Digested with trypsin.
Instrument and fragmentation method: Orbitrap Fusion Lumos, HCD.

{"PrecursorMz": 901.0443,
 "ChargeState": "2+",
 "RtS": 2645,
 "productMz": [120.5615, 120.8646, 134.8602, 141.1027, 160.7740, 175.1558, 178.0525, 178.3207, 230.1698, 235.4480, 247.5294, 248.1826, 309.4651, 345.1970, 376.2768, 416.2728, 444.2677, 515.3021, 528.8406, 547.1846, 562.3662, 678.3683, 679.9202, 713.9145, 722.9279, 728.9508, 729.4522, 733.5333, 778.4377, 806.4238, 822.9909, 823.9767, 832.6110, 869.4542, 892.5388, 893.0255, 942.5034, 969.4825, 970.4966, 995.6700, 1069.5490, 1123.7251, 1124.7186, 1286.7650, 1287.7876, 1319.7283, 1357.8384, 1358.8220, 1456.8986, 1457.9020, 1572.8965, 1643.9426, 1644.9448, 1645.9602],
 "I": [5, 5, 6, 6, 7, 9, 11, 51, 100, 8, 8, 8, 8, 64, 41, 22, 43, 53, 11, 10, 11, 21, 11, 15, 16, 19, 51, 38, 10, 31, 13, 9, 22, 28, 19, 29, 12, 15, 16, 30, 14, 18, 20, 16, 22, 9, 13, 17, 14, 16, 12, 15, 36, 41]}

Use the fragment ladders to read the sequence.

The precursor has m/z 901.0443 and charge 2+, which gives a neutral mass of 1800.074 Da.

y series, read from the C-terminus, beginning at water plus a proton (19.018):
y1 376.2768: +357.2590 = K(+229.16)
y2 733.5333: +357.2565 = K(+229.16)
y3 832.6110: +99.0777 = V
y4 995.6700: +163.0590 = Y
y5 1123.7251: +128.0551 = Q
y7 1357.8384: +234.1133 = maybe A + Y, or F + S, or H + P; order not shown
y8 1456.8986: +99.0602 = V
Gap from the last y ion to MH+: 344.18 = D with the terminal +229.16

Here is the b series, read from the N-terminus and starting from a proton (1.007):
b1 345.1970: +344.1897 = D with the terminal +229.16
b2 444.2677: +99.0707 = V
b3 515.3021: +71.0344 = A
b4 678.3683: +163.0662 = Y
b5 806.4238: +128.0555 = Q
b6 969.4825: +163.0587 = Y
The last b ion falls 813.59 short of MH+ minus water, which corresponds to residues not identified by this step

It matches (+229.16)-DVAYQYVK(+229.16)K(+229.16), which is 1800.075 Da by calculation.

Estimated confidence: 0.99
Matched peaks:
- 230.1698: intact tag
- 345.1970: b1
- 376.2768: y1
- 416.2728: a2
- 444.2677: b2
- 515.3021: b3
- 562.3662: y5++
- 678.3683: b4
- 728.9508: y8++
- 733.5333: y2
- 806.4238: b5
- 832.6110: y3
- 892.5388: p-NH3++
- 969.4825: b6
- 995.6700: y4
- 1123.7251: y5
- 1124.7186: y5 isotope
- 1357.8384: y7
- 1456.8986: y8
- 1457.9020: y8 isotope